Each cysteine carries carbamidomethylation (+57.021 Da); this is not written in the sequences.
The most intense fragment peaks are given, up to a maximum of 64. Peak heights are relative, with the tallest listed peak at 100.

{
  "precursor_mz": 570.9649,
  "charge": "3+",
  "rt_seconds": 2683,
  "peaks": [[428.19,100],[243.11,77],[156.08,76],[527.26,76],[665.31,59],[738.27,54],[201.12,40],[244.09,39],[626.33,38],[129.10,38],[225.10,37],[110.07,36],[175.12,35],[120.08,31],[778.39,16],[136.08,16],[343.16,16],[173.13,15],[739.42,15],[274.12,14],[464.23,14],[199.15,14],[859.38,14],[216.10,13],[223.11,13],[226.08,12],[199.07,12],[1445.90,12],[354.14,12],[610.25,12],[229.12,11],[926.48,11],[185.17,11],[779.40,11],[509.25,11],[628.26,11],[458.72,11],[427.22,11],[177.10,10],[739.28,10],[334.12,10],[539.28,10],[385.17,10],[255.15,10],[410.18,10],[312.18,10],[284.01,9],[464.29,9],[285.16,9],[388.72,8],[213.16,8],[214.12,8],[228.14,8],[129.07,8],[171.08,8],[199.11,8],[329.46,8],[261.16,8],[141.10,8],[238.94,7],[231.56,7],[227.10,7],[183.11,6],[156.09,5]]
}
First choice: NEVDSTVNIIVVGQSH, probability 0.99
Calculated mass: 1709.8584 Da; Mass error: +8.4 ppm; Share of listed intensity explained: 57%; Cleavages seen: 9 of 15; Source protein: Interferon regulatory factor 2 (IRF2, P14316); Observed mass: 1709.873 Da
Ions assigned: imm(H) = 110.07; y1 = 156.08; int(TV-CO) = 173.13; int(TV-H2O) = 183.11; int(IV-CO) = 185.17; int(VV) = 199.15; int(TV) = 201.12; int(IV) = 213.16; int(VN) = 214.12; a2 = 216.10; y2-H2O = 225.10; b2-H2O = 226.08; int(NI) = 228.14; int(EV) = 229.12; y2 = 243.11; b2 = 244.09; int(VGQ) = 285.16; b3 = 343.16; y3-NH3 = 354.14; y4-H2O = 410.18; y4 = 428.19; y5-H2O = 509.25; y5 = 527.26; y6 = 626.33; b6-H2O = 628.26; y7 = 739.42; b8 = 859.38

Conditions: Species sampled: Homo sapiens. For these spectra the fragmentation method was HCD.